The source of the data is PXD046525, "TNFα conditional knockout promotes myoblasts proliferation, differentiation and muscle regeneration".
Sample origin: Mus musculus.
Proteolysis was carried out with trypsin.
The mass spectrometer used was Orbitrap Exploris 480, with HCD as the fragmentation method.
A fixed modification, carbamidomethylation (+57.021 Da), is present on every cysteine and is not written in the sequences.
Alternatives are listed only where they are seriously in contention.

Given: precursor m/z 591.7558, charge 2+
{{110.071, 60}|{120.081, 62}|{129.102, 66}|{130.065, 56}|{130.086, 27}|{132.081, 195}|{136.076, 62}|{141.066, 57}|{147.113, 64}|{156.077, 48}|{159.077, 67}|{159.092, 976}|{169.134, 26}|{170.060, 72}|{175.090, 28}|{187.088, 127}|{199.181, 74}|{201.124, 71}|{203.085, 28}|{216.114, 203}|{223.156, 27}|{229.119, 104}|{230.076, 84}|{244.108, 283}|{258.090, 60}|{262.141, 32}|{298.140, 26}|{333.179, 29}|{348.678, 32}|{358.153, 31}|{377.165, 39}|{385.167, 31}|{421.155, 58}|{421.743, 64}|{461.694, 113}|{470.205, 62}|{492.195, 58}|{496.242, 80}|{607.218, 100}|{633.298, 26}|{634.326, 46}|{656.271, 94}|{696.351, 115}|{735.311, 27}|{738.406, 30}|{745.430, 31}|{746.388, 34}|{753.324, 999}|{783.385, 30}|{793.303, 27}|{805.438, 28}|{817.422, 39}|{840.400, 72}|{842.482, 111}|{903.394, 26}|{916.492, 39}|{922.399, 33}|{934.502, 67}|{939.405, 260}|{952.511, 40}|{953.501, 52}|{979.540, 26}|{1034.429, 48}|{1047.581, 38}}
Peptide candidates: {"GWWPCYADK": "99%"}
Modifications: only the fixed ones
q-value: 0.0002
Source protein: Myoferlin (Myof, Q69ZN7)
Protein positions: 1935-1943
Organism: Mus musculus
Neutral mass: 1181.497 Da
Fragment annotation: y6 753.32, immonium W 159.09, b2 244.11, y7 939.41, a2 216.11, y7-NH3^2 461.69, int. PCYAD 607.22, y5 656.27, y4 496.24, y1-H2O 129.10, y1 147.11, y7^2 470.21, immonium Y 136.08, int. PC 258.09, int. PCYA 492.20, int. PCY 421.16, y6^2 377.17, y2 262.14, y3 333.18, y6-H2O 735.31, y1-NH3 130.09